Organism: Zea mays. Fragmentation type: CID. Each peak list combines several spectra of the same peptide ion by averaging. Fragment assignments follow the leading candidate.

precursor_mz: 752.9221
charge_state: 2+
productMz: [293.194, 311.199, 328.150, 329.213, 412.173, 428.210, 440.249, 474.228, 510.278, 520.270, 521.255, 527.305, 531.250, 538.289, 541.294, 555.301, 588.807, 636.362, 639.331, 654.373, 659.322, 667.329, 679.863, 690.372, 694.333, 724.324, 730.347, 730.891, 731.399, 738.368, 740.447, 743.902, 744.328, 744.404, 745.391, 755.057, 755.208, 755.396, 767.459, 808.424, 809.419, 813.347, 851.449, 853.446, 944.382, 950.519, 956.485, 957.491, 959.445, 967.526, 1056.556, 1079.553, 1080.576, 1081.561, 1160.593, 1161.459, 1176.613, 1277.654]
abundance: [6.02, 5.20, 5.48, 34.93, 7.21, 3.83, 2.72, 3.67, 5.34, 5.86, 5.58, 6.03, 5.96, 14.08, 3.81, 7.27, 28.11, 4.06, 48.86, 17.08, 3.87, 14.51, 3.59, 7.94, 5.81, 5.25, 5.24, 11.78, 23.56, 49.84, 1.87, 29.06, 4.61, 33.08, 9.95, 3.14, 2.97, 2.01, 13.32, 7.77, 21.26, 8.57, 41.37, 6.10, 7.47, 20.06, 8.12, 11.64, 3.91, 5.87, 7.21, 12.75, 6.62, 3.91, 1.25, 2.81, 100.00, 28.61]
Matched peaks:
b3-H2O: 311.199
TPE internal: 328.150
b3: 329.213
PEVIA internal: 510.278
a5: 527.305
y4: 538.289
b5: 555.301
y10++: 588.807
b6-H2O: 636.362
y11++: 639.331
b6: 654.373
y5: 667.329
y12-H2O++: 679.863
y6: 738.368
precursor-H2O++: 743.902
precursor-NH3++: 744.404
b7: 767.459
y7: 851.449
y8: 950.519
b9: 967.526
y9: 1079.553
y10: 1176.613
y11: 1277.654
Rank 1: KVTPEVIAEYTVR
Estimated probability: 0.80
Other contenders: KVTPEVIAQ[Deamidated]YTVR, probability 0.10